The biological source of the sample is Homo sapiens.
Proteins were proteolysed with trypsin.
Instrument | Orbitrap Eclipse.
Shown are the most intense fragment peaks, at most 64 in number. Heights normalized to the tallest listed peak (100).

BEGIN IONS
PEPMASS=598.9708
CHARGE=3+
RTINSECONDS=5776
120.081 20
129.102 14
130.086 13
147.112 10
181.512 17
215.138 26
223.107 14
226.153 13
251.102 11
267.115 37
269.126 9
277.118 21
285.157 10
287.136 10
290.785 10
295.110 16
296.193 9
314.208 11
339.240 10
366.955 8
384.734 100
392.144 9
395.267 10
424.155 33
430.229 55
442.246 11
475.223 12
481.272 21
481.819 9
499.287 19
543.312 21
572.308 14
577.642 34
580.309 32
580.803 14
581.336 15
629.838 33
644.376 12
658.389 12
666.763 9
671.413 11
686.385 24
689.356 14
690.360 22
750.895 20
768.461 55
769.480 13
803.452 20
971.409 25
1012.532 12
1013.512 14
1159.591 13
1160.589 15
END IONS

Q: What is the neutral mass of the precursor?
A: Multiplying (m/z − 1.00728) by 3 gives a neutral mass of 1793.891 Da.

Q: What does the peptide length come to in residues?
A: 15 residues long.

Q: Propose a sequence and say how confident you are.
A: M(+15.99)FEIVFEDPKIPGEK
Conf.: very strong

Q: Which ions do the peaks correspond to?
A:
| m/z | ion |
|---|---|
| 147.112 | y1 +K |
| 430.229 | y4 +PGE |
| 543.312 | y5 +I |
| 671.413 | y6 +K |
| 768.461 | y7 +P |
| 384.734 | y7++ |
| 442.246 | y8++ +D |
| 1012.532 | y9 +E |
| 1159.591 | y10 +F |
| 580.309 | y10++ |
| 629.838 | y11++ +V |
| 686.385 | y12++ +I |
| 750.895 | y13++ +E |
| 295.110 | b2 +M(+15.99)F |
| 424.155 | b3 +E |
| 129.102 | y1-H2O |
| 130.086 | y1-NH3 |
| 572.308 | b5-CH4SO |
| 267.115 | a2 |
| 577.642 | p-CH4SO+++ |
| 226.153 | PK internal |
| 277.118 | FE internal |
| 339.240 | PKI internal |
| 392.144 | FED internal |
| 120.081 | immonium F |
| 1160.589 | y10 13C |

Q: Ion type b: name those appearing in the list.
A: b2 and b3.